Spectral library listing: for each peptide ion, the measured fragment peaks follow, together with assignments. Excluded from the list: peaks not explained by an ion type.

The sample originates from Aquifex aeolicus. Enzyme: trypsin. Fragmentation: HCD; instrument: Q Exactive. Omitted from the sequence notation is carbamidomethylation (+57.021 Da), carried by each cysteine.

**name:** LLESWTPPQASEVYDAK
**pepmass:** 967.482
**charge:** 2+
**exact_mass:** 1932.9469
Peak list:
- 159.092|61 [Imm-W]
- 199.180|129 [a2]
- 215.139|43 [int. LE-CO]
- 218.150|43 [y2]
- 227.175|172 [b2]
- 243.134|59 [int. LE]
- 330.166|35 [int. LES]
- 356.219|49 [b3]
- 375.167|40 [int. SWT]
- 443.247|46 [b4]
- 496.238|58 [y4]
- 577.302|40 [y5-H2O]
- 601.331|64 [a5]
- 602.798|149 [y11²⁺]
- 611.326|32 [b5-H2O]
- 629.331|33 [b5]
- 712.373|108 [b6-H2O]
- 730.375|40 [b6]
- 811.387|51 [y7]
- 882.423|44 [y8]
- 1107.534|107 [y10]
- 1186.581|47 [y11-H2O]
- 1204.583|999 [y11]
- 1288.630|39 [y12-NH3]
- 1305.630|265 [y12]
- 1491.707|68 [y13]
- 1578.771|37 [y14]
//
Confidence: 99%

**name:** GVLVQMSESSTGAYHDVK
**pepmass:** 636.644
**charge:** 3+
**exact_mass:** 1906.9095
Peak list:
- 157.097|368 [b2]
- 246.181|451 [y2]
- 270.181|999 [b3]
- 341.217|195 [int. LVQ]
- 361.208|194 [y3]
- 498.264|226 [y4]
- 640.791|237 [y12²⁺]
- 661.330|224 [y5]
- 706.315|278 [y13²⁺]
- 761.332|539 [y14-H2O²⁺]
- 761.833|888 [y14-NH3²⁺]
- 770.347|205 [y14²⁺]
- 789.384|449 [y7]
- 876.419|195 [y16²⁺]
- 890.443|366 [y8]
- 977.468|413 [y9]
- 1064.497|523 [y10]
- 1158.558|371 [b12-H2O]
- 1280.572|418 [y12]
- 1411.623|376 [y13]
//
Confidence: 99%